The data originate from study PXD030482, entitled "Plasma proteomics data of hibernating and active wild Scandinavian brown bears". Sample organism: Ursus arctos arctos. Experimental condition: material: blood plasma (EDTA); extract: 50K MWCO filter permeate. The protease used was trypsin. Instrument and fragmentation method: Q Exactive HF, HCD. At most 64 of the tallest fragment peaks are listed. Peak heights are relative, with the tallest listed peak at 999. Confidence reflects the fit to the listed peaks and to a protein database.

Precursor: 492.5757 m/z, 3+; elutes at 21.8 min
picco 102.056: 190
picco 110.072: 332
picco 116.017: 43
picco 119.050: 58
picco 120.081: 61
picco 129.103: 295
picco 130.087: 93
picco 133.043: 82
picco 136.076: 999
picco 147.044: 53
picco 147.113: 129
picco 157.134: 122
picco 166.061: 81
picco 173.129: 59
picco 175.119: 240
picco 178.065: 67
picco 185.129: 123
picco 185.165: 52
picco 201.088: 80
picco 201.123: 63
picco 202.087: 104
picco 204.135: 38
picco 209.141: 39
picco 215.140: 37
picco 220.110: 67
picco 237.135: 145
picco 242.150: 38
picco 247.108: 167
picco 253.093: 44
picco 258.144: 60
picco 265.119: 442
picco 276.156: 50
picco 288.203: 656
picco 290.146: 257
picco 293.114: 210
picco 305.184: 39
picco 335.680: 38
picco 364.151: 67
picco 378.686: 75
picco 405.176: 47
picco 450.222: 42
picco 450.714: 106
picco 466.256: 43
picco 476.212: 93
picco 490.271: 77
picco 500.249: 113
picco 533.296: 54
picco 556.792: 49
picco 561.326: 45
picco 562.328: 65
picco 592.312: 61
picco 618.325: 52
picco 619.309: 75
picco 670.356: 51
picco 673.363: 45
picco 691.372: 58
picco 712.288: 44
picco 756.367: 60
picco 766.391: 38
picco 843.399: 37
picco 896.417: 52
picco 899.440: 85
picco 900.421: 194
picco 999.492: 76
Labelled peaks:
m/z 175.119: y1
m/z 288.203: y2
m/z 490.271: y4
m/z 619.309: y5
m/z 756.367: y6
m/z 378.686: y6^2
m/z 843.399: y7
m/z 900.421: y8
m/z 450.714: y8^2
m/z 999.492: y9
m/z 500.249: y9^2
m/z 556.792: y10^2
m/z 592.312: y11^2
m/z 293.114: b2
m/z 364.151: b3
m/z 265.119: a2
m/z 157.134: int. AL-CO
m/z 185.129: int. AL
m/z 201.088: int. EA
m/z 102.056: imm. E
m/z 110.072: imm. H
m/z 136.076: imm. Y
Candidate: YEALVGSHESN(+0.98)IR [firm, 99%]
Modified residues: deamidation on N11; Calculated monoisotopic mass: 1474.7052 Da; Error: +0.0 ppm; Share of listed intensity explained: 59%; Observed mass: 1474.705 Da; Residues whose order the peaks leave open: Y1-E2, S10-N11